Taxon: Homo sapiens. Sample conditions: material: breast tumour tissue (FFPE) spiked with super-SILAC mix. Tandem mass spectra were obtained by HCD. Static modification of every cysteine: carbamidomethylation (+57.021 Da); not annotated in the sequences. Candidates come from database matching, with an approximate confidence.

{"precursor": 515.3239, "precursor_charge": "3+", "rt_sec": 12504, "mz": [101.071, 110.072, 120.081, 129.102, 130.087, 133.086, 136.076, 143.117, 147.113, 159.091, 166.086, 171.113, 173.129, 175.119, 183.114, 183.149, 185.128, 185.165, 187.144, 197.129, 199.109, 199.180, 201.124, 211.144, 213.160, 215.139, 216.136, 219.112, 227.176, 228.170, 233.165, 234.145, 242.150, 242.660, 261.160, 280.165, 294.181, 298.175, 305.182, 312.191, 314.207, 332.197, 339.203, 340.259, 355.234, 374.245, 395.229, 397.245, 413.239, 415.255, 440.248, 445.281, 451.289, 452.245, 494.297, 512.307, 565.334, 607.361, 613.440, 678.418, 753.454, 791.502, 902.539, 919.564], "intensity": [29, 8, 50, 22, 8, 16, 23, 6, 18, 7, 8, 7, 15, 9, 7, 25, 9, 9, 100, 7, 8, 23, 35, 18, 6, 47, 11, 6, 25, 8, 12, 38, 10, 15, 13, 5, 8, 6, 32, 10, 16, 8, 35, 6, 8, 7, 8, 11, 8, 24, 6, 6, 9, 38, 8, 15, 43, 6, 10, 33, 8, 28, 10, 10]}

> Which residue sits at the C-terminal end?
K, that is, lysine.

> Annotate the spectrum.
147.113: y1; 234.145: y2; 305.182: y3; 452.245: y4; 565.334: y5; 678.418: y6; 791.502: y7; 919.564: y8; 215.139: b2; 314.207: b3; 415.255: b4; 512.307: b5; 753.454: b7; 129.102: y1-H2O; 130.087: y1-NH3; 216.136: y2-H2O; 902.539: y8-NH3; 607.361: y11-NH3 2+; 197.129: b2-H2O; 397.245: b4-H2O; 494.297: b5-H2O; 187.144: a2; 171.113: int(TP-CO); 173.129: int(VT-CO); 183.114: int(VT-H2O); 183.149: int(PL-CO); 185.165: int(LV-CO); 199.109: int(TP); 199.180: int(LL-CO); 201.124: int(VT); 211.144: int(PL); 213.160: int(LV); 219.112: int(FA); 227.176: int(LL); 233.165: int(LF-CO); 242.150: int(LQ); 261.160: int(LF); 280.165: int(VTP-H2O); 294.181: int(TPL-H2O); 298.175: int(VTP); 312.191: int(TPL); 332.197: int(LFA); 339.203: int(PLQ); 340.259: int(LLL); 355.234: int(LQL); 374.245: int(LLF); 440.248: int(TPLQ); 445.281: int(LLFA); 101.071: immonium Q; 120.081: immonium F

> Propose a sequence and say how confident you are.
TLVTPLQLLLFASK, probability 0.99

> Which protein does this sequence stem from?
ATP-dependent RNA helicase A (DHX9, Q08211), residues 1060 to 1073.

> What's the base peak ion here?
m/z 187.144 is a2: the first 2 residues (TL), charge 1+, minus CO.

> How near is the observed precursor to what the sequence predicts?
The theoretical m/z is 515.3201, which gives an error of +7.3 ppm.

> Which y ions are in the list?
y1, y2, y3, y4, y5, y6, y7 and y8.